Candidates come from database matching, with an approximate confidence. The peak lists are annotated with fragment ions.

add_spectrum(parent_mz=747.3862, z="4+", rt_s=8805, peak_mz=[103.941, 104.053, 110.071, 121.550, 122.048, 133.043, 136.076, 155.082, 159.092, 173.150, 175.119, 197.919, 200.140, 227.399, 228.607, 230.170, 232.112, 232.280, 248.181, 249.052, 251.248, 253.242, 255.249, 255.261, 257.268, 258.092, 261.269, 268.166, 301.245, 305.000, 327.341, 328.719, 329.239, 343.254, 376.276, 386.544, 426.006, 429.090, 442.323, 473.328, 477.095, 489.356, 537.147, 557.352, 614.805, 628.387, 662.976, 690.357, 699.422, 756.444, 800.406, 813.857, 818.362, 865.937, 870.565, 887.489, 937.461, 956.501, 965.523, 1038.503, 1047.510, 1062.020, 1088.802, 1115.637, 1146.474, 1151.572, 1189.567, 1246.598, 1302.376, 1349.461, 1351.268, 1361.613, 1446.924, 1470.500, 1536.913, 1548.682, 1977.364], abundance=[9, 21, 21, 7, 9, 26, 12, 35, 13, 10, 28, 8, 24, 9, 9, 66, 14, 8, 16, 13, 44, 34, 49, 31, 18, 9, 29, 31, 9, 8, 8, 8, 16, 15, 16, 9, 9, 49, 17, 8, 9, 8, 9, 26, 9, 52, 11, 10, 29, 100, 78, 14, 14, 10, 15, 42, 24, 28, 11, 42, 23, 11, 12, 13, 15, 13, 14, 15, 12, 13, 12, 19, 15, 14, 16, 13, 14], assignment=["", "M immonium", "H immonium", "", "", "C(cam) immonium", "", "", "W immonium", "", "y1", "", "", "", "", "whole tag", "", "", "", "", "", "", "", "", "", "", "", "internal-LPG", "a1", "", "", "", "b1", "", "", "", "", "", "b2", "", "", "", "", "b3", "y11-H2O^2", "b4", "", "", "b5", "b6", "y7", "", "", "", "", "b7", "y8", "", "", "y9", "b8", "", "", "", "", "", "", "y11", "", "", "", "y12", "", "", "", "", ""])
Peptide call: [TMT6plex]-VIDAAGMC[Carbamidomethyl]VLPGLVDAHTHPVWAGDR (very strong)
Mods: a TMT 6/10/11-plex tag on the N-terminus and carbamidomethylation on C8 | Elemental formula: C129[13C]4H209N36[15N]O37S2 | Monoisotopic mass: 2985.5156 Da | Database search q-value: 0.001 | Source protein: Probable imidazolonepropionase (A0A3Q2FY18) | Residues: 71-96

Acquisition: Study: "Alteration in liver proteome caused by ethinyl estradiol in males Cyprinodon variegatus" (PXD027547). Origin (species): Cyprinodon variegatus. The proteins were cleaved with trypsin. Instrument | LTQ Orbitrap Elite.